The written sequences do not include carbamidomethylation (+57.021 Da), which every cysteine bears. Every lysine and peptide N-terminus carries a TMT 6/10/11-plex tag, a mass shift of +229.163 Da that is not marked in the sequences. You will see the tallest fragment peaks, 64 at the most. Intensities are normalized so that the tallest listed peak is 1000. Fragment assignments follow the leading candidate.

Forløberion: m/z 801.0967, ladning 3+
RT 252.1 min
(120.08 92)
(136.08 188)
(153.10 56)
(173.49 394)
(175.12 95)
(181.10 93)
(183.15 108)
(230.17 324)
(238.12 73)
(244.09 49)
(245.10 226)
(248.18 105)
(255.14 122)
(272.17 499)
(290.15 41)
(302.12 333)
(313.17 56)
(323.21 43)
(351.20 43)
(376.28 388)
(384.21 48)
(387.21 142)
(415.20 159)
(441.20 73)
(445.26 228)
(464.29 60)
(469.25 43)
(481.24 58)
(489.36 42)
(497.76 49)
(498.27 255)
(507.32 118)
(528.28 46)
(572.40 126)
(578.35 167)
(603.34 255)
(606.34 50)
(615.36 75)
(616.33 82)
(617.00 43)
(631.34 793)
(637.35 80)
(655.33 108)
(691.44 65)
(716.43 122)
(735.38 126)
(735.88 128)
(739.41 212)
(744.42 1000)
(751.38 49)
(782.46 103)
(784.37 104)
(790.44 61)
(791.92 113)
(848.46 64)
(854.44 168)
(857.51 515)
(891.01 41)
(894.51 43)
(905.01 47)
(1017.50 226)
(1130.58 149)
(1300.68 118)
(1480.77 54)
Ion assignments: y1 at 175.12 | y2 at 272.17 | y4 at 498.27 | y6 at 739.41 | y7 at 854.44 | y8 at 1017.50 | y9 at 1130.58 | y11 at 1300.68 | b3 at 445.26 | b4 at 631.34 | b5 at 744.42 | b6 at 857.51 | y2-17 at 255.14 | y4-17 at 481.24 | y13-64 at 1480.77 | a4 at 603.34 | a5 at 716.43 | int. DQ at 244.09 | int. PM[+15.9949] at 245.10 | int. PM[+15.9949]G at 302.12 | int. IPM[+15.9949]G at 415.20 | int. PM[+15.9949]GLL at 528.28 | immonium Y at 136.08 | whole tag at 230.17
Peptide: SAGWIIPM[+15.9949]GLLYDQLPEPR, confident
Modified residues: oxidation on M8; Molecular formula: C108[13C]4H174N25[15N]O30S; Calculated monoisotopic mass: 2400.2714 Da; Precursor error: -1.3 ppm; Share of listed intensity explained: 62%; Cleavages seen: 12 of 18; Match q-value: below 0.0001; Observed mass: 2400.268 Da

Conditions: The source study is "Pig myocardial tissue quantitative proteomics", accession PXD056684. Taxon: Sus scrofa domesticus. Sample details: strain: Large White; material: myocardial tissue. The digestion used trypsin. The mass spectrometer used was Orbitrap Fusion, with HCD as the fragmentation method.